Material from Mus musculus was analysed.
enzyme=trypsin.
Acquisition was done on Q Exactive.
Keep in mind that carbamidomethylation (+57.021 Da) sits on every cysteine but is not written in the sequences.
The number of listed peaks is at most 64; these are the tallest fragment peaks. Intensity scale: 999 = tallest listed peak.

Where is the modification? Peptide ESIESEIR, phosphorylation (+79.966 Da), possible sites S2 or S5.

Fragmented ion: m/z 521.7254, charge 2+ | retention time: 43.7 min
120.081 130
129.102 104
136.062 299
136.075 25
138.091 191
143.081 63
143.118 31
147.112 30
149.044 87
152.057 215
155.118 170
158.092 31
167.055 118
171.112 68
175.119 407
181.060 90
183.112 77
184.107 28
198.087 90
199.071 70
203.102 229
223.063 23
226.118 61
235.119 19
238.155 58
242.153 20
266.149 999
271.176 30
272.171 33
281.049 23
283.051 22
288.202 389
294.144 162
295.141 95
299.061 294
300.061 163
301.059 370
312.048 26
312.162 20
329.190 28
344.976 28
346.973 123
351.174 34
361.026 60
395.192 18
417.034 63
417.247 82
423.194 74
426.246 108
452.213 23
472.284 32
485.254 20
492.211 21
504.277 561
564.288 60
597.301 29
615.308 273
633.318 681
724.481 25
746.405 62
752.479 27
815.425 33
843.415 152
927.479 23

When tested against y4 at 504.277, y5 at 633.318 and y6 at 746.405, the placement at S2 holds and the placement at S5 does not. The modification is on S2: ES[Phospho]IESEIR.

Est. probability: 0.99
Identified fragments:
* 175.119 = y1
* 288.202 = y2
* 417.247 = y3
* 504.277 = y4
* 633.318 = y5
* 746.405 = y6
* 158.092 = y1-NH3
* 271.176 = y2-NH3
* 615.308 = y5-H2O
* 815.425 = y7-H3PO4
* 199.071 = b2-H3PO4